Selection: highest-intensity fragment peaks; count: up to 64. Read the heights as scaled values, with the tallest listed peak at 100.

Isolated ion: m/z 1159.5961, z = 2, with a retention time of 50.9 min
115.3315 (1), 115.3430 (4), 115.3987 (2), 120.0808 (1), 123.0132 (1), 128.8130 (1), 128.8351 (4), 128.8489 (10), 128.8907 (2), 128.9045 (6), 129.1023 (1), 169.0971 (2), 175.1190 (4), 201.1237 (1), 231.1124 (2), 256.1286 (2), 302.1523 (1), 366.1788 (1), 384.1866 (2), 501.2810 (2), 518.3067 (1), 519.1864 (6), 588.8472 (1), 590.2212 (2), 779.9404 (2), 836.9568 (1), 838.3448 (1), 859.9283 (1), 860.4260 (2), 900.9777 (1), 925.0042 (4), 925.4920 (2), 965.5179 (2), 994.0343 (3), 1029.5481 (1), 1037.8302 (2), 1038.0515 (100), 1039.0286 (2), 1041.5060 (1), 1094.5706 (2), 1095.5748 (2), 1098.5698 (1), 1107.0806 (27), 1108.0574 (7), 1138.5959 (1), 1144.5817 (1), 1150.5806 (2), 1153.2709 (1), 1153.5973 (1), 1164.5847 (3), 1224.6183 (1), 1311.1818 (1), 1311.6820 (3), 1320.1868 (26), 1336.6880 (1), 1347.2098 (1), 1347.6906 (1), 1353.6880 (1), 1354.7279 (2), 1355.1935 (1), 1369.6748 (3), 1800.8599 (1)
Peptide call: GADPESVGRLLEEAYAAAPFVR (prob. 0.90)
Mods: none | Formula: C103H160N28O33 | Calculated monoisotopic mass: 2317.1703 Da | Mass error: +3.2 ppm | Share of listed intensity explained: 46% | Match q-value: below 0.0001 | From protein: N-acetyl-gamma-glutamyl-phosphate reductase (argC, B2UKZ6) | Residues: 258-279 | Organism: Akkermansia muciniphila | Stretches of unproven order: G1-D3, P4-E5, S6-L10, A14-A18, P19-V21
Peaks accounted for:
| m/z | ion |
|---|---|
| 120.0808 | immonium F |
| 169.0971 | AP internal |
| 175.1190 | y1 |
| 501.2810 | y4-NH3 |
| 518.3067 | y4 |
| 925.0042 | y17 2+ |
| 965.5179 | y9 |
| 1029.5481 | y19-NH3 2+ |
| 1038.0515 | y19 2+ |
| 1094.5706 | y10 |
| 1095.5748 | b11 |
| 1150.5806 | precursor-H2O 2+ |
| 1224.6183 | b12 |
| 1336.6880 | y12 |
| 1800.8599 | b18 |

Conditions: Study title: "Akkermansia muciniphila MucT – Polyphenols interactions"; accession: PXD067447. Species: Akkermansia muciniphila ATCC BAA-835. Sample conditions: strain: MucT (ATCC BAA-835); material: cells; medium: basal medium; treatment: vehicle control; time: 12 h. Proteolytic enzyme: trypsin. Fragmentation: HCD; instrument: Orbitrap Exploris 480.